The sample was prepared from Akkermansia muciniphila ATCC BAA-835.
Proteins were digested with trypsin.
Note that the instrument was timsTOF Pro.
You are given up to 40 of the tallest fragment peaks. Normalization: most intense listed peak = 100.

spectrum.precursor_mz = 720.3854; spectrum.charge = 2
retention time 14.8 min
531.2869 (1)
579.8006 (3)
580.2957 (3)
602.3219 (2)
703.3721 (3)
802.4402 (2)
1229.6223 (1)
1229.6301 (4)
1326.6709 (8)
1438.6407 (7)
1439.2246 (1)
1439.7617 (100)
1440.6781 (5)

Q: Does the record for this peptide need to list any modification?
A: No, there is none to report.

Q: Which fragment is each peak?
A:
  531.2869 y5
  602.3219 y6
  703.3721 y7
  802.4402 y8
  579.8006 y11^2
  1229.6301 y12
  1326.6709 y13
  1439.7617 precursor

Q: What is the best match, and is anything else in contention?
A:
1) IPAPMQVTASTPAR (0.99)

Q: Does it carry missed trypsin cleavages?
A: Missed cleavages: none.

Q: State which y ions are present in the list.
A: y5, y6, y7, y8, y11, y12 and y13.

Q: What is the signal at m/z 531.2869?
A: It is y5 at m/z 531.2869: the last 5 residues (STPAR), charge 1+.

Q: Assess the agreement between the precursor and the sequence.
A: The m/z should be 720.3874 in theory, so the error is -2.8 ppm.